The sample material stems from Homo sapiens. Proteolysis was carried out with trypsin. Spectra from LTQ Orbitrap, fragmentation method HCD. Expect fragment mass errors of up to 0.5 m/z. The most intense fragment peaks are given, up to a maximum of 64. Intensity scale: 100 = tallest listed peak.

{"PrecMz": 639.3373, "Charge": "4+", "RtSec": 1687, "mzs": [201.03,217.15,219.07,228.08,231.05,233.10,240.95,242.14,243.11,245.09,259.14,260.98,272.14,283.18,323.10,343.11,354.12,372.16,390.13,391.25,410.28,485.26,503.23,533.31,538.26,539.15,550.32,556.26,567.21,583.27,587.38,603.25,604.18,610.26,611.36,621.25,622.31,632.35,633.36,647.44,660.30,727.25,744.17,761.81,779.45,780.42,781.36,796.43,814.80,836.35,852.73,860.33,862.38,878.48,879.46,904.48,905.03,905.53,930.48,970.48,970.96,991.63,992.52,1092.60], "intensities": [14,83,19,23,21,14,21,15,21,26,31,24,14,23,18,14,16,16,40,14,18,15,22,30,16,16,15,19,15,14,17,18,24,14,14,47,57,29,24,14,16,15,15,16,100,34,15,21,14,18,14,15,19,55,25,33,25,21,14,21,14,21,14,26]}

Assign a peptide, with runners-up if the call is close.
LMEEIMSEKENKTIVFVETKR, probability 99%

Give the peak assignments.
779.45 y6, 217.15 a2, 878.48 y7, 390.13 y6 2+, 780.42 y6 isotope, 904.48 y15 2+, 533.31 y4, 632.35 y5, 245.09 b2, 1092.60 y9, 879.46 y7 isotope, 503.23 b4, 970.48 y16 2+, 796.43 y13 2+, 991.63 y8, 992.52 y8 isotope

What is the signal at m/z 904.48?
For m/z 904.48, the assignment is y15 2+: the last 15 residues (SEKENKTIVFVETKR), charge 2+.

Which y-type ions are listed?
y4, y5, y6, y7, y8, y9, y13, y15 and y16.

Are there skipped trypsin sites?
3; cleavage was missed after K9, K12 and K20.

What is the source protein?
Probable ATP-dependent RNA helicase DDX5 (DDX5, P17844), residues 332 to 352.